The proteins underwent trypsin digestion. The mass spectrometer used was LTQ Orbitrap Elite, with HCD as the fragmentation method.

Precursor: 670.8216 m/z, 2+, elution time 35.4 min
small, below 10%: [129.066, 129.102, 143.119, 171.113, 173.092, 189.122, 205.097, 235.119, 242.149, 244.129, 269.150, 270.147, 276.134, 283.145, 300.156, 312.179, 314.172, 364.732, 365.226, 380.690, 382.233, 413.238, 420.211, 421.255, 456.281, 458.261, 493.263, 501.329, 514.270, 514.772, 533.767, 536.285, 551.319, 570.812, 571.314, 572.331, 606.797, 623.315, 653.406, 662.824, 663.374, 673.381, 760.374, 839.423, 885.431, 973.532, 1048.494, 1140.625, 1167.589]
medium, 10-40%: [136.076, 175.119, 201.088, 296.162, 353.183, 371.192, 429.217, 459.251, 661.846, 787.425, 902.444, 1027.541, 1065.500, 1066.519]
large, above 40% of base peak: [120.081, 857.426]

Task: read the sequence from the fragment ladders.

With m/z 670.8216 and charge 2+, the precursor has a neutral mass of 1339.629 Da.

y ladder (C-terminus first), start = water + proton (19.018):
y1 175.119: +156.101 = R
y2 312.179: +137.060 = H
y3 459.251: +147.072 = F
y4 572.331: +113.080 = L/I
y5 673.381: +101.050 = T
y6 787.425: +114.044 = N
y7 902.444: +115.019 = D
The whole peptide (MH+) lies 438.19 above the last y ion, matching residues left unassigned

b series, read from the N-terminus, beginning at a proton (1.007):
b ion 129.066: +128.059 = a mass that would fit Q, or A + G
b ion 276.134: +147.068 = F

Given the precursor mass, the b ion at 276.134 and the y ion at 902.444 break bonds that are 163.07 apart: Y

From these steps alone: [128.059 Da]FYDNTLFHR. Read L as L or I.

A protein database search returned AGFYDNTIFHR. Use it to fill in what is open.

AG weighs 128.059, for the gap of 128.059.
Peptide mass: 1339.631 Da (calculated).

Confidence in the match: 0.99
Peak annotations: 120.081 (immonium F), 129.066 (b2), 136.076 (immonium Y), 175.119 (y1), 276.134 (b3), 312.179 (y2), 459.251 (y3), 572.331 (y4), 606.797 (y9^2), 673.381 (y5), 787.425 (y6), 885.431 (y7-NH3), 902.444 (y7), 1048.494 (y8-NH3)